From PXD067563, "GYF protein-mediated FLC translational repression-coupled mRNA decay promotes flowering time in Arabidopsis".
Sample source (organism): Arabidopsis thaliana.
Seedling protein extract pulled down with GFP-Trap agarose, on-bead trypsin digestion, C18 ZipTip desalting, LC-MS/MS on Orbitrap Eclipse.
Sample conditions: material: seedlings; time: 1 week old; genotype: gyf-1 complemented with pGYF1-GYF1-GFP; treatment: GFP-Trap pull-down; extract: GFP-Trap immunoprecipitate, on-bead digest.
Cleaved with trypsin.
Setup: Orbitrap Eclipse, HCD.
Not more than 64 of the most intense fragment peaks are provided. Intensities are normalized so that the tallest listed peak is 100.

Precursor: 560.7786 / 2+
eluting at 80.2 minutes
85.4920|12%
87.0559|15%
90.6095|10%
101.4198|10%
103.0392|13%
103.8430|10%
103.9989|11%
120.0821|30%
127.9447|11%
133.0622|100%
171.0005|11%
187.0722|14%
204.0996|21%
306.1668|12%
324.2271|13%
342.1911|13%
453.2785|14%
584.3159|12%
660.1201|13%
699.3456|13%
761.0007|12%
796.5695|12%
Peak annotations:
immonium N: 87.0559
immonium F: 120.0821
y1: 133.0622
y2-NH3: 187.0722
y2: 204.0996
int. PLL: 324.2271
b3: 342.1911
b5: 584.3159
ID: MPLLEWFAN (confidence 98%)
Matched intensity: 57%
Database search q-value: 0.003
Neutral mass: 1119.543 Da
Specificity: one end was not made by the enzyme